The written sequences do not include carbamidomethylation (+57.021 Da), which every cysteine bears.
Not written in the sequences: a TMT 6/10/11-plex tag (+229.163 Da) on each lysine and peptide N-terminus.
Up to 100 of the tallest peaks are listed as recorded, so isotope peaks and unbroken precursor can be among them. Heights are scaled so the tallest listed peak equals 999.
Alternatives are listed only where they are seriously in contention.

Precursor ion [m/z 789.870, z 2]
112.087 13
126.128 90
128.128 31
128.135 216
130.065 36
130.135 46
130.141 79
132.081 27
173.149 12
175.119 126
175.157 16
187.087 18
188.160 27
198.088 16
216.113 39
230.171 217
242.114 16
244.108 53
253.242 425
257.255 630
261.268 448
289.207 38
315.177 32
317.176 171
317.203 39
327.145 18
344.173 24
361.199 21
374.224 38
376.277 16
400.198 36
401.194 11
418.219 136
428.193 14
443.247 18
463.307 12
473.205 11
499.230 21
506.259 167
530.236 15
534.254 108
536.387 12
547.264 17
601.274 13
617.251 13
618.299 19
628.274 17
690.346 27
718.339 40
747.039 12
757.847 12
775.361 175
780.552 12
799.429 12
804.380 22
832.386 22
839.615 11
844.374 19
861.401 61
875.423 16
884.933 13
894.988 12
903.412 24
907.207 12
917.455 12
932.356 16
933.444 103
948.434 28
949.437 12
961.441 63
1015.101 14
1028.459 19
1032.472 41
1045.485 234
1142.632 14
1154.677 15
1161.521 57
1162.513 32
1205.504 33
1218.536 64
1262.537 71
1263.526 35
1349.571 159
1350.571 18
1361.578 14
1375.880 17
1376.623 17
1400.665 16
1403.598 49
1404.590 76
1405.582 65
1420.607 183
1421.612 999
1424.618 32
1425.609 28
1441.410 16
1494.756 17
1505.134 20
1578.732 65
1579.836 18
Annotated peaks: none made
Call: no confident match
Measured neutral mass: 1577.725 Da

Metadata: The origin of the sample is Mytilus galloprovincialis. Sample conditions: run type: fraction series; material: gills; mixed conditions: control, solvent control (acetone) and TDCPP 10 µg/L at 7 and 28 days; extract: high pH reversed-phase peptide fraction; fraction: fraction 5. Peptides were produced with trypsin as the protease. Run on LTQ Orbitrap Elite.